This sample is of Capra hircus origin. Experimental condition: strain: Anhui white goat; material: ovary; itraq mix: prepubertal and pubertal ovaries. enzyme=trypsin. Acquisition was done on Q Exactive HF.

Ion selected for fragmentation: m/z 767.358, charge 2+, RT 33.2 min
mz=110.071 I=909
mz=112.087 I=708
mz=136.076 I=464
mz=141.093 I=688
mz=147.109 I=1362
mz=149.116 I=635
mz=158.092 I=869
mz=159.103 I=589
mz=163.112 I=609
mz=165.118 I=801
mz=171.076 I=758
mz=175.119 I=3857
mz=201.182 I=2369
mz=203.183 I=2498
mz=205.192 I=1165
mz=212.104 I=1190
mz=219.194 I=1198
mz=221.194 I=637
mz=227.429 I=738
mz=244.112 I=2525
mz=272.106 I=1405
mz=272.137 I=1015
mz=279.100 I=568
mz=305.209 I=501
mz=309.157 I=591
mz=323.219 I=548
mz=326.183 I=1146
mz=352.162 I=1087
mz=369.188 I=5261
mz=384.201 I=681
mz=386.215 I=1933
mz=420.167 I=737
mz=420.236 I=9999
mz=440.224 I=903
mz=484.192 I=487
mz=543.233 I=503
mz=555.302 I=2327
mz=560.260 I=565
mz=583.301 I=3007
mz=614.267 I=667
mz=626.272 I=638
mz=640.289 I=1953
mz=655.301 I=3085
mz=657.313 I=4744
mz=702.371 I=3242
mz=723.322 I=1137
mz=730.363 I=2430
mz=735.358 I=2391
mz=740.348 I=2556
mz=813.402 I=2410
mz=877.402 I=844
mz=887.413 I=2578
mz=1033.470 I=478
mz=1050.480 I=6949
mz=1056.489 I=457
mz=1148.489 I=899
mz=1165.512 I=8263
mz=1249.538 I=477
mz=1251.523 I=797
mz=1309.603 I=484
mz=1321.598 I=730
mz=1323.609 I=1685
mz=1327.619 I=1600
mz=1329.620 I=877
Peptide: [iTRAQ8plex]-DYFM[Oxidation]PC[Propionamide]PNR
Reliability: good
Lower-ranked matches: nothing close
Chemical formula: C60[13C]7H100N17[15N]O19S2; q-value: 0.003; Residues whose order the peaks leave open: P7-N8
Identified fragments:
  175.12 y1
  386.22 y3
  560.26 y4
  657.31 y5
  420.24 b1
  583.30 b2
  730.36 b3
  877.40 b4
  1148.49 b6
  158.09 y1-NH3
  272.14 y2-NH3
  369.19 y3-NH3
  543.23 y4-NH3
  640.29 y5-NH3
  740.35 y6-CH4SO
  887.41 y7-CH4SO
  1050.48 y8-CH4SO
  813.40 b4-CH4SO
  555.30 a2
  702.37 a3
  735.36 precursor-CH4SO++
  112.09 immonium R-NH3
  136.08 immonium Y
  305.21 whole tag